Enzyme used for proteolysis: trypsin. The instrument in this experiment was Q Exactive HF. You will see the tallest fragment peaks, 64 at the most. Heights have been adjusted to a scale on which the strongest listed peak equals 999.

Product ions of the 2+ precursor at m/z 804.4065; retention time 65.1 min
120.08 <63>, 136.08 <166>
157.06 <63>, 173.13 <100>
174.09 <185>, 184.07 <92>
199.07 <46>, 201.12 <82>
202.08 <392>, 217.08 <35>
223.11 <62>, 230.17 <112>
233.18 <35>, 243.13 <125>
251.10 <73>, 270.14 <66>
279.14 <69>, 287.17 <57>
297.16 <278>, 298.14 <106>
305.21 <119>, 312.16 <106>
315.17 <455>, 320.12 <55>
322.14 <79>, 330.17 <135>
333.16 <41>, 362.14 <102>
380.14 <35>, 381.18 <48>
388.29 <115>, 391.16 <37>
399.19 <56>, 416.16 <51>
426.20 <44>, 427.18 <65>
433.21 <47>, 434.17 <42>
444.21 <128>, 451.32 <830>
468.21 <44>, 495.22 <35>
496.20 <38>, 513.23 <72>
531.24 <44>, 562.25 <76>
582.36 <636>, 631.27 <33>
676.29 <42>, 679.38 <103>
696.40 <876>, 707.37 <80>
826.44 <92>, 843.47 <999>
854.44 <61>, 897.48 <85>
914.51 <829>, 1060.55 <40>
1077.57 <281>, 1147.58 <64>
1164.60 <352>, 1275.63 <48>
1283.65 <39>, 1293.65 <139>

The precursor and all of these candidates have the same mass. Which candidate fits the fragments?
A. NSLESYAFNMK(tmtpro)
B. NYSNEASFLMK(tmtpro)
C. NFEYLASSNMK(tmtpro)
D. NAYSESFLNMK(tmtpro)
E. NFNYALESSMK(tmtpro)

Option A.

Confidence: almost certain
Ion assignments:
120.08: imm(F)
136.08: imm(Y)
173.13: int. SL-CO
174.09: a2
184.07: b2-H2O
199.07: int. ES-H2O
201.12: int. SL
202.08: b2
217.08: int. ES
223.11: int. SY-CO
243.13: int. LE
251.10: int. SY
287.17: a3
297.16: b3-H2O
298.14: b3-NH3
305.21: intact tag
312.16: int. SLE-H2O
315.17: b3
322.14: int. SYA
330.17: int. SLE
333.16: int. AFN
362.14: int. ESY-H2O
380.14: int. ESY
426.20: b4-H2O
427.18: b4-NH3
444.21: b4
451.32: y1
513.23: b5-H2O
531.24: b5
582.36: y2
676.29: b6-H2O
679.38: y3-NH3
696.40: y3
826.44: y4-NH3
843.47: y4
897.48: y5-NH3
914.51: y5
1060.55: y6-NH3
1077.57: y6
1147.58: y7-NH3
1164.60: y7
1275.63: y8-H2O
1293.65: y8